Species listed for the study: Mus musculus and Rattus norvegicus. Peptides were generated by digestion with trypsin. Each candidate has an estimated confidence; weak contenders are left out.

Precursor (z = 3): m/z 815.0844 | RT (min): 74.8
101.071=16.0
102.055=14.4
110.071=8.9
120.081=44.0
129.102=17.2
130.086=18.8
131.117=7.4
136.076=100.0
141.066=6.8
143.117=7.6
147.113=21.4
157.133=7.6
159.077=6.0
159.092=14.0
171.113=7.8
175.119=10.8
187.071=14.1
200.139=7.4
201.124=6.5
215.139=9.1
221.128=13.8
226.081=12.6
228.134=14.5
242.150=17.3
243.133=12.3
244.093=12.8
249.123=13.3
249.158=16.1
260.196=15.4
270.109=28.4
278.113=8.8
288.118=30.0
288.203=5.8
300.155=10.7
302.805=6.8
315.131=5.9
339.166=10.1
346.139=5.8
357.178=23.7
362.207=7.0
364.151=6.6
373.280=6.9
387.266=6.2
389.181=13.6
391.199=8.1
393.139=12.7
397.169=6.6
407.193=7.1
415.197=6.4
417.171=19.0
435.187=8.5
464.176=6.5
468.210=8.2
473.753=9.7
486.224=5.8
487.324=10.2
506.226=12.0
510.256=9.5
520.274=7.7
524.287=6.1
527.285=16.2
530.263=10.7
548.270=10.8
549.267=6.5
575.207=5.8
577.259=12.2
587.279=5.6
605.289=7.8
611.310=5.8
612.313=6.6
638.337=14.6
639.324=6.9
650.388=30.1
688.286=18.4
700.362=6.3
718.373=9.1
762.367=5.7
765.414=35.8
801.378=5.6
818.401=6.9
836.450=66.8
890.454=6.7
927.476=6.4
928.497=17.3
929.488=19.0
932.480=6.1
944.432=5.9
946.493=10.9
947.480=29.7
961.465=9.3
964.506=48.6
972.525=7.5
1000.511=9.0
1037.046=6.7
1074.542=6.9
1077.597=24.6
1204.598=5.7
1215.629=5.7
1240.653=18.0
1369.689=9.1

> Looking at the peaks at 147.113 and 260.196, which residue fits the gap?
Difference 113.083, in line with leucine or isoleucine (L/I) (residue mass 113.084).

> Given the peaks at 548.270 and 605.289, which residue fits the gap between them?
gap=57.019; residue=glycine (G); residue mass=57.021

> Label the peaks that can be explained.
147.113	y1 +K
260.196	y2 +I
373.280	y3 +L
487.324	y4 +N
650.388	y5 +Y
765.414	y6 +D
836.450	y7 +A
964.506	y8 +Q
1077.597	y9 +L
1240.653	y10 +Y
1369.689	y11 +E
187.071	b2 +AD
288.118	b3 +T
435.187	b4 +F
548.270	b5 +L
605.289	b6 +G
718.373	b7 +I
961.465	b9 +EN
1074.542	b10 +L
129.102	y1-H2O
130.086	y1-NH3
946.493	y8-H2O
947.480	y8-NH3
473.753	y8-H2O 2+
612.313	y10-NH3 2+
270.109	b3-H2O
417.171	b4-H2O
530.263	b5-H2O
587.279	b6-H2O
700.362	b7-H2O
944.432	b9-NH3
159.077	a2
407.193	a4
520.274	a5
143.117	int(LG-CO)
171.113	int(LG)
200.139	int(NL-CO)
215.139	int(IE-CO)
221.128	int(TF-CO)
226.081	int(EN-H2O)
228.134	int(NL)
242.150	int(LQ)
243.133	int(IE)
244.093	int(EN)
249.123	int(TF)
278.113	int(YN)
300.155	int(GIE)
315.131	int(QAD)
339.166	int(IEN-H2O)
346.139	int(DTF-H2O)
357.178	int(IEN)
362.207	int(TFL)
364.151	int(DTF)
391.199	int(YNL)
393.139	int(DYN)
464.176	int(ADYN)
506.226	int(DYNL)
101.071	imm Q
102.055	imm E
120.081	imm F
136.076	imm Y

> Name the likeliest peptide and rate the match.
1) ADTFLGIENLEYLQADYNLIK (prob. 99%)

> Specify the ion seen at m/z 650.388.
m/z 650.388 corresponds to y5, i.e. the last 5 residues (YNLIK), charge 1+.